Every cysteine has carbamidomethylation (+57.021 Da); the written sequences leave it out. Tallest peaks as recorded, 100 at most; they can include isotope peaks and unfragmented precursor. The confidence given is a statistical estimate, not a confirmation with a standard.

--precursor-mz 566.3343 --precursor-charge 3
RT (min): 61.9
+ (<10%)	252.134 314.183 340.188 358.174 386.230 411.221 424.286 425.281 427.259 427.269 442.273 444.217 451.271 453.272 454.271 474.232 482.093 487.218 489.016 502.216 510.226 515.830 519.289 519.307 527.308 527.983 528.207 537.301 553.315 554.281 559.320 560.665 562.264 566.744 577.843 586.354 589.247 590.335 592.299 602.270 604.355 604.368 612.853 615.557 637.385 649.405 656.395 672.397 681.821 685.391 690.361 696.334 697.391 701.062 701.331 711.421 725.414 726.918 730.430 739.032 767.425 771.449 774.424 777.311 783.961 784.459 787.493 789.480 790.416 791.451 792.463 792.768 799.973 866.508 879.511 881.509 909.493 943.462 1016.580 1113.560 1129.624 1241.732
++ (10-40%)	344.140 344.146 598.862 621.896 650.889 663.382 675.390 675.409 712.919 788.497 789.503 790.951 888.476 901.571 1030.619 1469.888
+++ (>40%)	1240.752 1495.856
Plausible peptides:
1. IDDIPLELIAEISKK	99%
Elemental formula: C77H133N17O25; Bond coverage: 9 of 14; From protein: DUF1801 domain-containing protein (D1632_00045, A0A3M7LF43); Location: 121-135; Protein's organism: Chryseobacterium nematophagum
Peaks accounted for:
- y5, 604.368
- y6, 675.409
- y7, 788.497
- y8, 901.571
- y9, 1030.619
- y11, 1240.752
- y14(2+), 792.463
- b3, 344.146
- b5, 554.281
- b8, 909.493
- y5-H2O, 586.354
- y7-NH3, 771.449
- y7-NH3(2+), 386.230
- b14-NH3(2+), 767.425
- precursor-NH3(3+), 560.665
- int(PLE), 340.188
- int(ELIA), 427.259
- int(IPLE), 453.272
- y7 13C, 789.503

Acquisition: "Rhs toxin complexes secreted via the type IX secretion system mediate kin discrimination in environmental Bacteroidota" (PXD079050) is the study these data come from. Taxon: Chryseobacterium nematophagum. Cleavage enzyme: trypsin. For these measurements the instrument was timsTOF HT.